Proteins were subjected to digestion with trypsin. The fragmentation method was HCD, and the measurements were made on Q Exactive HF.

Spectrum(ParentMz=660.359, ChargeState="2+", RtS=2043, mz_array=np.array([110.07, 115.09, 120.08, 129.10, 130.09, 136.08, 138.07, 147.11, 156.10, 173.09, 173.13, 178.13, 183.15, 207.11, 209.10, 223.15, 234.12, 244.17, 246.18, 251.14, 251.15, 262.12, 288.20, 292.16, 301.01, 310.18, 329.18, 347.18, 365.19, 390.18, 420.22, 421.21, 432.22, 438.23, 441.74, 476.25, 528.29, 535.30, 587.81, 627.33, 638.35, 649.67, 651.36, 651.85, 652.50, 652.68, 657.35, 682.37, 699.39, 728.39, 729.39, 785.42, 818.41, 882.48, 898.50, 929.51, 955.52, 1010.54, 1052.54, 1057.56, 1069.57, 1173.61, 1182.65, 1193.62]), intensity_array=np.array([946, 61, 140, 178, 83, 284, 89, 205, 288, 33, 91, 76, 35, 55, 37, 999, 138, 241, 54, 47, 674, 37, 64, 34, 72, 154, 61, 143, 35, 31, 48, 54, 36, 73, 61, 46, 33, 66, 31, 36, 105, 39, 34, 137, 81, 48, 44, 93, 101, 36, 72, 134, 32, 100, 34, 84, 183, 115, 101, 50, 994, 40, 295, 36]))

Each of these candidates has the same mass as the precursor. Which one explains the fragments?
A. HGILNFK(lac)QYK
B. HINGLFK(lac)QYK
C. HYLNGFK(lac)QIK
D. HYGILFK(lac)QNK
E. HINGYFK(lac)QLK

HINGLFK(lac)QYK (B).

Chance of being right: 0.90
Fragment matches: a2 at 223.15, y8 at 1069.57, immonium H at 110.07, b2 at 251.15, y9 at 1182.65, immonium Y at 136.08, y1 at 147.11, y7 at 955.52, y1-H2O at 129.10, y2 at 310.18, b3-H2O at 347.18, immonium F at 120.08, precursor-NH3^2 at 651.85, y5 at 785.42, b8 at 1010.54, y4 at 638.35, y8-NH3 at 1052.54, b7 at 882.48, b6 at 682.37, y1-NH3 at 130.09, y3 at 438.23, b5 at 535.30, b7^2 at 441.74, int K(lac)Q at 329.18, y3-NH3 at 421.21, y3-H2O at 420.22, int FK(lac)Q at 476.25, b9 at 1173.61, int NGLF at 432.22, b3 at 365.19, y2-H2O at 292.16, precursor-H2O^2 at 651.36, y6 at 898.50